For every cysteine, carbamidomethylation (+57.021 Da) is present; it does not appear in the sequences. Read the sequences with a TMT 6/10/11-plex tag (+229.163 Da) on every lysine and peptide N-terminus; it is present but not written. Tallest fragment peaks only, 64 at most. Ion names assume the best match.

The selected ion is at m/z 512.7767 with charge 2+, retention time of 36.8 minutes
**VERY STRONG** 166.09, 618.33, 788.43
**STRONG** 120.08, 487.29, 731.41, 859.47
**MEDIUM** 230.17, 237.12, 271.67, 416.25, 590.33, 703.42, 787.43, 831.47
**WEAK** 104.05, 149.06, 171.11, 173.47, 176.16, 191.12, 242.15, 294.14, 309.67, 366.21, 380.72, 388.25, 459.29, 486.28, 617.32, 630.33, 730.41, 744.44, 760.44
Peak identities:
ion	m/z
immonium M	104.05
immonium F	120.08
y1	166.09
int LG	171.11
intact tag	230.17
y2	237.12
int LGA	242.15
y3	294.14
a1	388.25
b1	416.25
a2	459.29
b2	487.29
a3	590.33
b3	618.33
a4	703.42
b4	731.41
a5	760.44
b5	788.43
a6	831.47
b6	859.47
What it could be:
1. WAMLGAF 0.99
Mods: only the fixed ones
Calculated mass: 1023.5415 Da
Precursor mass error: -2.6 ppm
Share of listed intensity explained: 94%
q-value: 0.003
Protein: Probable alpha/beta-glucosidase agdC (CTHT_0050770, G0SD45)
Protein positions: 666-672
Specificity: one end was not made by the enzyme

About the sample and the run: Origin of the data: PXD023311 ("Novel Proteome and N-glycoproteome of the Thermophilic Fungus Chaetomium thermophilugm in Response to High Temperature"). The biological material was derived from Thermochaetoides thermophila. The sample: strain: CGMCC 3.17990; material: mycelium; medium: CCM medium; time: 3 days growth; temperature: 30, 50 and 55 °C mixed in one TMT set; fraction: 9. Protein cleavage by trypsin. Spectra were recorded on Q Exactive Plus using HCD fragmentation.